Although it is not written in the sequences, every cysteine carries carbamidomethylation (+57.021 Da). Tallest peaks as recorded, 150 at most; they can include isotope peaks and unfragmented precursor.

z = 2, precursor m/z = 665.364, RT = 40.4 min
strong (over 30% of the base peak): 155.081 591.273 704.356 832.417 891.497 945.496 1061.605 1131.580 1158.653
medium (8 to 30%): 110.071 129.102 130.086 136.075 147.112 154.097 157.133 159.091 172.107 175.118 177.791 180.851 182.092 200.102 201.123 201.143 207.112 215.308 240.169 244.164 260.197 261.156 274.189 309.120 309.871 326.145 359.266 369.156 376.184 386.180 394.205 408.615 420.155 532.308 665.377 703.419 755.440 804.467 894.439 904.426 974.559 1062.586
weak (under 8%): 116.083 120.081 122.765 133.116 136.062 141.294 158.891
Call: GNPGISTCAIVIK
Probability correct: 99%
Could also be: none
Elemental formula: C57H100N16O18S
Monoisotopic mass: 1328.7122 Da
Intensity explained: 34%
Residues whose order the peaks leave open: G1-N2, C8-I10
Identified fragments: 129.102 y1-H2O, 130.086 y1-NH3, 147.112 y1, 260.197 y2, 309.120 b4-NH3, 326.145 b4, 359.266 y3, 420.155 internal STCA, 703.419 y6, 804.467 y7, 891.497 y8, 1061.605 y10, 1158.653 y11

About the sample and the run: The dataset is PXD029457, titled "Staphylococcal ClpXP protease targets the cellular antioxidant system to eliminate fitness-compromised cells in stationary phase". The sample comes from Staphylococcus aureus. Cleaved with trypsin. Tandem mass spectra were obtained on Orbitrap Fusion Lumos.